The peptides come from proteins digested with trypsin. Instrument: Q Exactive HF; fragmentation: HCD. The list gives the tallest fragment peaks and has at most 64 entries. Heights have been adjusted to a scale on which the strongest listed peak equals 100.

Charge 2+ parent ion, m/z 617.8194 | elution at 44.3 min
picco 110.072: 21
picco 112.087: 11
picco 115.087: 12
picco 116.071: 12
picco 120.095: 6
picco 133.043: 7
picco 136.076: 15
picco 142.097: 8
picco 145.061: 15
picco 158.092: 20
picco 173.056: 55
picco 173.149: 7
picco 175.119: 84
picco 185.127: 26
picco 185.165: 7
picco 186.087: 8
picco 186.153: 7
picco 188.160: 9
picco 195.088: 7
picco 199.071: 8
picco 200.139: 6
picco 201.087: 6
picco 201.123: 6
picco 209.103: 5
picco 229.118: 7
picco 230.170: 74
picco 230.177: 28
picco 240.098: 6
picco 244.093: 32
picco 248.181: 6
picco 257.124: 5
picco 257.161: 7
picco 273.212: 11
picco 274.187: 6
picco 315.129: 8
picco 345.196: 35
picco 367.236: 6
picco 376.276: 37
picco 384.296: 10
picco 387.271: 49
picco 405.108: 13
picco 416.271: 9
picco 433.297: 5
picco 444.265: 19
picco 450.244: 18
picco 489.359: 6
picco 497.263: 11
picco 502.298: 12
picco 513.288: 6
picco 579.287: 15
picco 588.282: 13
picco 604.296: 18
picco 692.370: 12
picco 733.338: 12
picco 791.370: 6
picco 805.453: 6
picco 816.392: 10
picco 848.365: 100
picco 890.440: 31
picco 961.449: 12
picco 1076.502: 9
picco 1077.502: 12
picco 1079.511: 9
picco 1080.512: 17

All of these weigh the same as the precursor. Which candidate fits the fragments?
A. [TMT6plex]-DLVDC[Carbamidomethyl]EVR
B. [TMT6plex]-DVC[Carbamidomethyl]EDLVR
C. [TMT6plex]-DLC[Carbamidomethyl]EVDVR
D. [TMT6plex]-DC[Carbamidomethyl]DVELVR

Choice B, [TMT6plex]-DVC[Carbamidomethyl]EDLVR. b and y ions matched in the spectrum: 5 for A, 12 for B, 5 for C and 7 for D.

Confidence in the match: almost certain
Fragment annotation:
mz,ion
112.087,R-NH3 immonium
133.043,C(cam) immonium
158.092,y1-NH3
175.119,y1
230.170,whole tag
257.161,y2-NH3
274.187,y2
345.196,b1
387.271,y3
405.108,int. C[Carbamidomethyl]ED
416.271,a2
444.265,b2
502.298,y4
604.296,b3
733.338,b4
791.370,y6
848.365,b5
890.440,y7
961.449,b6